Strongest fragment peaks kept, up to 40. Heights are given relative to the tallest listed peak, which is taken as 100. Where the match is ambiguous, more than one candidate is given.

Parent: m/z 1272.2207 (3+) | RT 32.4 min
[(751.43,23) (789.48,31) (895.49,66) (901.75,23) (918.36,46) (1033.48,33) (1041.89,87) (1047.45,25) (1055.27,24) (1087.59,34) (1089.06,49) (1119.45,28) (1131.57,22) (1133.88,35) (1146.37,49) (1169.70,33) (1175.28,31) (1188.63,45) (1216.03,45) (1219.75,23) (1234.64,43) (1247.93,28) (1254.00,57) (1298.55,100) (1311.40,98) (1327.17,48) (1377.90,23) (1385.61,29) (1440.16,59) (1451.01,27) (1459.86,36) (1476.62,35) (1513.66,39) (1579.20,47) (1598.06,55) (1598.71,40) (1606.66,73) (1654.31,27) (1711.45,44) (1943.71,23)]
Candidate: M(+15.99)EQNVDETVKEEATEEQTTEEQTAEEAVEDVEK at M+1 (prob. 45%); M(+15.99)EQN(+0.98)VDETVKEEATEEQTTEEQTAEEAVEDVEK (prob. 25%); M(+15.99)EQ(+0.98)NVDETVKEEATEEQTTEEQTAEEAVEDVEK (prob. 10%)
Taxon: Eubacterium limosum | Observed mass: 3813.640 Da (M+1 peak)
Fragment annotation under the best match: b13-18^2+ (751.43) | y7 (789.48) | y8 (918.36) | y9 (1047.45) | y30-18^3+ or y30-17^3+ (1131.57) | b20^2+ (1169.70) | y11 (1219.75) | y22^2+ (1247.93) | y13 (1476.62) | b28^2+ (1598.06) | b30-18^2+ (1711.45)

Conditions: Source organism: Eubacterium limosum. Experimental condition: strain: ATCC 8486; genome: CP019962.1; material: cells; treatment: gamma-butyrobetaine as growth substrate; dose: 50 mM; medium: defined anaerobic low salt medium. Digest: trypsin. Note that the instrument was Orbitrap Fusion. Fragments were measured at unit resolution, so match them within 0.5 m/z.